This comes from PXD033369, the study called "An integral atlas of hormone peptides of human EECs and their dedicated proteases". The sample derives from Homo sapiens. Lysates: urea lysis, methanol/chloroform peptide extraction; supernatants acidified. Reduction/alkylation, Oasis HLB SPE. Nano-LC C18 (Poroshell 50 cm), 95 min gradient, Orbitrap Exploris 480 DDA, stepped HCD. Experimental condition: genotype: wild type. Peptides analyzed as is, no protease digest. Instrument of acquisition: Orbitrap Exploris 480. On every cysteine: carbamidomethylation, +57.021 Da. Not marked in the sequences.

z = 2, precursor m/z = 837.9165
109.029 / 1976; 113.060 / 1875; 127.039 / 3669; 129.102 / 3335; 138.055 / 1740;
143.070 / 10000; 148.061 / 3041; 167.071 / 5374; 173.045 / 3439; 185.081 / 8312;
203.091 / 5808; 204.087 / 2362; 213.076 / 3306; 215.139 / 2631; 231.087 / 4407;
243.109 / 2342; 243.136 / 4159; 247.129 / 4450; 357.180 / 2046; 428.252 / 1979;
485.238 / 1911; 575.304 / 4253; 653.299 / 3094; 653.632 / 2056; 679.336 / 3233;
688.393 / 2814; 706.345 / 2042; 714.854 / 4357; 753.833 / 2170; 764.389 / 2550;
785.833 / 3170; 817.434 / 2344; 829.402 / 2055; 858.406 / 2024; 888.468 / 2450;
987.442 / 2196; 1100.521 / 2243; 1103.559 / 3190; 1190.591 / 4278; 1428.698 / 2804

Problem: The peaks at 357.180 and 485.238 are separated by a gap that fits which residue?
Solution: Spacing 128.058 -> glutamine (Q), residue mass 128.059.

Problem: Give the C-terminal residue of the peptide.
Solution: Glutamate (E)

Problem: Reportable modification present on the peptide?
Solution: None to report.

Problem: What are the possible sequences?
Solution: LENQSSQAELKEAVE (99%)

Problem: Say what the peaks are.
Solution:
148.061	y1
247.129	y2
575.304	y5
688.393	y6
817.434	y7
888.468	y8
1103.559	y10
1190.591	y11
243.136	b2
357.180	b3
485.238	b4
858.406	b8
987.442	b9
1100.521	b10
679.336	b12^2
1428.698	b13
714.854	b13^2
764.389	b14^2
706.345	b13-17^2
215.139	a2
829.402	precursor-17^2
243.109	internal NQ
428.252	internal KEAV